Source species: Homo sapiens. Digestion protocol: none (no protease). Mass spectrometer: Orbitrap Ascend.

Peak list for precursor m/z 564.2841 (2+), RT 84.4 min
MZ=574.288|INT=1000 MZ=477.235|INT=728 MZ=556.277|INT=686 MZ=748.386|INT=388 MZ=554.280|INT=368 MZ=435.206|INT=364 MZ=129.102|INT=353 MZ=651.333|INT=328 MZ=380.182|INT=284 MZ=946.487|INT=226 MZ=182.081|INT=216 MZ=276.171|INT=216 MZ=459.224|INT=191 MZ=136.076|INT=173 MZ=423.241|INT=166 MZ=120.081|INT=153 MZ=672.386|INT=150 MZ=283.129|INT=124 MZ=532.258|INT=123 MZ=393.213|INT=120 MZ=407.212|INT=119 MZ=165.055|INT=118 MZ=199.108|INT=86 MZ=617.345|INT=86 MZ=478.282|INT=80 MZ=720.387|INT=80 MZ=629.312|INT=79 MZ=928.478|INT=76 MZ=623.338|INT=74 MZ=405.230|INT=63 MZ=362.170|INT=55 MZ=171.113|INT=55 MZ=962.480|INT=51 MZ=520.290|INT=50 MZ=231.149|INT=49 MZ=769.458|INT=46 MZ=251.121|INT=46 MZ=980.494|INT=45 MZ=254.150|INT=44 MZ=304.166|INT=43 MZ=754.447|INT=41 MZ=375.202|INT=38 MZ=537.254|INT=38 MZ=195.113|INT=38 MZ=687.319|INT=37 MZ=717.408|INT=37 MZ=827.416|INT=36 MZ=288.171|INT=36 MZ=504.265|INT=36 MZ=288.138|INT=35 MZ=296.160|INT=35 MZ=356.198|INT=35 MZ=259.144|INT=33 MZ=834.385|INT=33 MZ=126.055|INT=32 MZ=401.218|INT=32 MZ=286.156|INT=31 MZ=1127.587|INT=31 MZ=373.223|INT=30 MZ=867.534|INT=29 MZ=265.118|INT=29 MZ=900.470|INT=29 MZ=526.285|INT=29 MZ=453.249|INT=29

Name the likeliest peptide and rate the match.
FKFMPPPTY
ID confidence: 0.99

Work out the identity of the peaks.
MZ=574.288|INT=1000 [y5+] MZ=477.235|INT=728 [y4+] MZ=556.277|INT=686 [y5-H2O+] MZ=748.386|INT=388 [b6+] MZ=554.280|INT=368 [b4+] MZ=435.206|INT=364 [?] MZ=129.102|INT=353 [?] MZ=651.333|INT=328 [b5+] MZ=380.182|INT=284 [y3+] MZ=946.487|INT=226 [b8+] MZ=182.081|INT=216 [y1+] MZ=276.171|INT=216 [b2+] MZ=459.224|INT=191 [y4-H2O+] MZ=136.076|INT=173 [Y immonium] MZ=423.241|INT=166 [b3+] MZ=120.081|INT=153 [F immonium] MZ=672.386|INT=150 [?] MZ=283.129|INT=124 [y2+] MZ=532.258|INT=123 [?] MZ=393.213|INT=120 [int(PPPT)] MZ=407.212|INT=119 [int(KFM)] MZ=165.055|INT=118 [?] MZ=199.108|INT=86 [int(PT)] MZ=617.345|INT=86 [?] MZ=478.282|INT=80 [?] MZ=720.387|INT=80 [a6+] MZ=629.312|INT=79 [?] MZ=928.478|INT=76 [b8-H2O+] MZ=623.338|INT=74 [a5+] MZ=405.230|INT=63 [b3-H2O+] MZ=362.170|INT=55 [y3-H2O+] MZ=171.113|INT=55 [int(PT-CO)] MZ=962.480|INT=51 [y8-H2O+] MZ=520.290|INT=50 [?] MZ=231.149|INT=49 [?] MZ=769.458|INT=46 [?] MZ=251.121|INT=46 [?] MZ=980.494|INT=45 [y8+] MZ=254.150|INT=44 [?] MZ=304.166|INT=43 [?] MZ=754.447|INT=41 [?] MZ=375.202|INT=38 [?] MZ=537.254|INT=38 [b4-NH3+] MZ=195.113|INT=38 [int(PP)] MZ=687.319|INT=37 [y6-H2O+] MZ=717.408|INT=37 [?] MZ=827.416|INT=36 [?] MZ=288.171|INT=36 [?] MZ=504.265|INT=36 [int(KFMP)] MZ=288.138|INT=35 [?] MZ=296.160|INT=35 [int(PPT)] MZ=356.198|INT=35 [?] MZ=259.144|INT=33 [b2-NH3+] MZ=834.385|INT=33 [y7-H2O+] MZ=126.055|INT=32 [?] MZ=401.218|INT=32 [?] MZ=286.156|INT=31 [?] MZ=1127.587|INT=31 [?] MZ=373.223|INT=30 [?] MZ=867.534|INT=29 [?] MZ=265.118|INT=29 [y2-H2O+] MZ=900.470|INT=29 [?] MZ=526.285|INT=29 [a4+] MZ=453.249|INT=29 [?]

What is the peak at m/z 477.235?
m/z: 477.235 | Ion: y4+ | Description: the last 4 residues (PPTY), charge 1+